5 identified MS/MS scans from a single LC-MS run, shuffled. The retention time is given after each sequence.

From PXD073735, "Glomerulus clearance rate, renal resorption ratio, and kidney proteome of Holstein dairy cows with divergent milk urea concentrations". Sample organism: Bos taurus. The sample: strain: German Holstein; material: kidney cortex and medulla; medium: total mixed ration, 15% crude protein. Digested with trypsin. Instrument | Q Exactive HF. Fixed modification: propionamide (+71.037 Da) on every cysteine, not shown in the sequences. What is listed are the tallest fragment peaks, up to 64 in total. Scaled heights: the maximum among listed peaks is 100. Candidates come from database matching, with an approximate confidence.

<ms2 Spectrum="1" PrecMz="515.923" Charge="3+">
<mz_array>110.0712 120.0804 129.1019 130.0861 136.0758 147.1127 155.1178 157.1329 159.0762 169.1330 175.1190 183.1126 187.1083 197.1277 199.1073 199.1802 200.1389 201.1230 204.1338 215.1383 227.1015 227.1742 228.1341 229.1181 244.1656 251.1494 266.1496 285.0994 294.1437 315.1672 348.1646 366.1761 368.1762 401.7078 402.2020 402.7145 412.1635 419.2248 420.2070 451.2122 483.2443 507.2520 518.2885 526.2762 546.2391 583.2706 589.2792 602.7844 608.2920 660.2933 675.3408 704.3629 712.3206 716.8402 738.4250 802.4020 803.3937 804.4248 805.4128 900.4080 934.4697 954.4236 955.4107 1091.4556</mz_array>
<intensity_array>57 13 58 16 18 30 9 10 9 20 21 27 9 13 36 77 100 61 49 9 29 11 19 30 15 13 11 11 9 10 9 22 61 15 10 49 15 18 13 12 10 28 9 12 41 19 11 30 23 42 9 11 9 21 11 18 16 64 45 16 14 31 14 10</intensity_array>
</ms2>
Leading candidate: IIDLHNQEYSEGK [0.99]
Identified fragments: 110.0712 is immonium H, 129.1019 is y1-H2O+, 130.0861 is y1-NH3+, 136.0758 is immonium Y, 147.1127 is y1+, 187.1083 is y2-NH3+, 199.1802 is a2+, 204.1338 is y2+, 227.1742 is b2+, 315.1672 is y3-H2O+, 366.1761 is int DLH, 402.2020 is y4-H2O+, 420.2070 is y4+, 546.2391 is y9++, 583.2706 is y5+, 602.7844 is y10++, 660.2933 is y11++, 712.3206 is y6+, 716.8402 is y12++, 954.4236 is y8+, 1091.4556 is y9+
tR = 34.9 min

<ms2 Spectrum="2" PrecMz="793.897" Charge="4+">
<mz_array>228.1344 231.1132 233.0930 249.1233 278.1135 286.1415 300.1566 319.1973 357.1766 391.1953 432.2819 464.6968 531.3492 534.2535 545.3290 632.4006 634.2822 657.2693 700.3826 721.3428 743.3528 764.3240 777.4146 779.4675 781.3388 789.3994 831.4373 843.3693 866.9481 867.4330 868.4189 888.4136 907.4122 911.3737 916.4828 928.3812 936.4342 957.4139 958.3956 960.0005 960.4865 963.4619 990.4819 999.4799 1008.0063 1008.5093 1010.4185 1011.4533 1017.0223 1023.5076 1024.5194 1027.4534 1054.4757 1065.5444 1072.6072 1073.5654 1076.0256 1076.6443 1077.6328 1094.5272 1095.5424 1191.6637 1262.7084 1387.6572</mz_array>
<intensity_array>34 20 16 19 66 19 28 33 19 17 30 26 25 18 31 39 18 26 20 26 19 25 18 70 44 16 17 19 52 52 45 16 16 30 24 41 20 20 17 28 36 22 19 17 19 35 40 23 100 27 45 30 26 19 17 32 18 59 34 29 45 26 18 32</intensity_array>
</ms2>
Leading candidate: YNLENFM(+15.99)VINSVAFDHADPSIFTVLTAK [0.99]
Identified fragments: 228.1344 is int NL, 231.1132 is int FT-H2O, 249.1233 is int FT, 278.1135 is b2+, 319.1973 is y3+, 357.1766 is int NLE, 391.1953 is b3+, 432.2819 is y4+, 531.3492 is y5+, 632.4006 is y6+, 634.2822 is b5+, 700.3826 is y13++, 764.3240 is b6-NH3+, 779.4675 is y7+, 789.3994 is precursor-H2O++++, 831.4373 is y15++, 866.9481 is y16++, 916.4828 is y17++, 928.3812 is b7+, 960.0005 is y18++, 963.4619 is b8-CH4SO+, 1008.0063 is y19-H2O++, 1008.5093 is y19-NH3++, 1010.4185 is b8-NH3+, 1017.0223 is y19++, 1027.4534 is b8+, 1073.5654 is y20++, 1076.6443 is y10+, 1191.6637 is y11+, 1262.7084 is y12+
tR = 82.9 min

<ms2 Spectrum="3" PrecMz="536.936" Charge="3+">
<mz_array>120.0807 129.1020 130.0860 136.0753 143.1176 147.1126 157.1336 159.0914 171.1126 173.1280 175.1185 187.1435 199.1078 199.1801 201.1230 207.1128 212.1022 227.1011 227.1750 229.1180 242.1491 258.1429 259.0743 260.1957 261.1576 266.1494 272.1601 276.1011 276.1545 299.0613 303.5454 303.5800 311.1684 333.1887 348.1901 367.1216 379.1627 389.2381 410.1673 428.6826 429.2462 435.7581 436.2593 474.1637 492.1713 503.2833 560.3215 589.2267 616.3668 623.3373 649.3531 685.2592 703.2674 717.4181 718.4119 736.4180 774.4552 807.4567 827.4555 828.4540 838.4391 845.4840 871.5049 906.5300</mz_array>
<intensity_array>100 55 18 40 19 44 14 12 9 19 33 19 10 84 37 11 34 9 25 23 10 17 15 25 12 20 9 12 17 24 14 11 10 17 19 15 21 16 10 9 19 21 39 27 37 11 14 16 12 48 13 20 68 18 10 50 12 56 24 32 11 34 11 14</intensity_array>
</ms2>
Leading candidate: QM(+15.99)TDPNVALSFLEK [0.99]
Identified fragments: 120.0807 is immonium F, 129.1020 is y1-H2O+, 130.0860 is y1-NH3+, 147.1126 is y1+, 212.1022 is b2-CH4SO+, 258.1429 is y2-H2O+, 259.0743 is b2-NH3+, 272.1601 is int ALS, 276.1011 is b2+, 276.1545 is y2+, 311.1684 is int PNV, 348.1901 is int LSF, 389.2381 is y3+, 474.1637 is b4-H2O+, 492.1713 is b4+, 589.2267 is b5+, 623.3373 is y5+, 685.2592 is b6-H2O+, 703.2674 is b6+, 718.4119 is y6-H2O+, 736.4180 is y6+, 807.4567 is y7+, 906.5300 is y8+
tR = 68.0 min

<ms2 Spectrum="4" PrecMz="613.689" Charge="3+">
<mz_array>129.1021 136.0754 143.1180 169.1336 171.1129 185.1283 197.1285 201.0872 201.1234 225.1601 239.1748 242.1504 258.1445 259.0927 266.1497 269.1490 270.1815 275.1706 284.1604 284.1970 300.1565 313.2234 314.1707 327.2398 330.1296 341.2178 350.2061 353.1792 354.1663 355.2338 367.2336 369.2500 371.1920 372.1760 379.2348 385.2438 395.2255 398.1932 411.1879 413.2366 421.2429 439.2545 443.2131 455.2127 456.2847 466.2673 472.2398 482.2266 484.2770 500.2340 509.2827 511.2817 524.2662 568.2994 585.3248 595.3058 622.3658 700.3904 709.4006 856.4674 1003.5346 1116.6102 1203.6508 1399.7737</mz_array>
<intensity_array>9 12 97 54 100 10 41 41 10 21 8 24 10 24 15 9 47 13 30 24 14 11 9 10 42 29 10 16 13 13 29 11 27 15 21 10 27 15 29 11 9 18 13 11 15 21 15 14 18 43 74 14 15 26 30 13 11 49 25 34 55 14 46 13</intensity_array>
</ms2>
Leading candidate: GLVAVPVSIFFSLPHQK [0.99]
Identified fragments: 129.1021 is y1-H2O+, 143.1180 is a2+, 171.1129 is b2+, 258.1445 is y2-NH3+, 266.1497 is int PVS-H2O, 270.1815 is b3+, 275.1706 is y2+, 284.1604 is int PVS, 284.1970 is int LVA, 313.2234 is a4+, 341.2178 is b4+, 367.2336 is int VAVP, 509.2827 is y4+, 622.3658 is y5+, 700.3904 is y12++, 709.4006 is y6+, 856.4674 is y7+, 1003.5346 is y8+, 1116.6102 is y9+, 1203.6508 is y10+, 1399.7737 is y12+
tR = 82.2 min

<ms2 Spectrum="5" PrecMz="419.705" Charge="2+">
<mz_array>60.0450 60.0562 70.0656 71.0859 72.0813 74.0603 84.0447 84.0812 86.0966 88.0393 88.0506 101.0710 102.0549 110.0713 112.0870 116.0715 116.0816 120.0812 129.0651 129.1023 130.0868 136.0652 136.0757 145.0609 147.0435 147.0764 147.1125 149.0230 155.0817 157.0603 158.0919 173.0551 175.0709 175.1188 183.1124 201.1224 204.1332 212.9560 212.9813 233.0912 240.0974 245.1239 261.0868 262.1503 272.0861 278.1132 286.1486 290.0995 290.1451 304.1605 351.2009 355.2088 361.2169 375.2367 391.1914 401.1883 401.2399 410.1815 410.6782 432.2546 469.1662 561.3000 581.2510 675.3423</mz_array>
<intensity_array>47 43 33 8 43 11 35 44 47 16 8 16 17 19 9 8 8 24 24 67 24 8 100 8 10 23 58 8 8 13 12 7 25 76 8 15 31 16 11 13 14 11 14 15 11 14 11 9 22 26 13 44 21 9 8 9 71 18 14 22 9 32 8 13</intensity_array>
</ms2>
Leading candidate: YNEAVSR [0.99]
Identified fragments: 60.0450 is immonium S, 72.0813 is immonium V, 84.0447 is immonium E-H2O, 102.0549 is immonium E, 112.0870 is immonium R-NH3, 136.0757 is immonium Y, 158.0919 is y1-NH3+, 175.1188 is y1+, 245.1239 is y2-NH3+, 261.0868 is b2-NH3+, 262.1503 is y2+, 278.1132 is b2+, 361.2169 is y3+, 432.2546 is y4+, 561.3000 is y5+, 675.3423 is y6+
tR = 12.0 min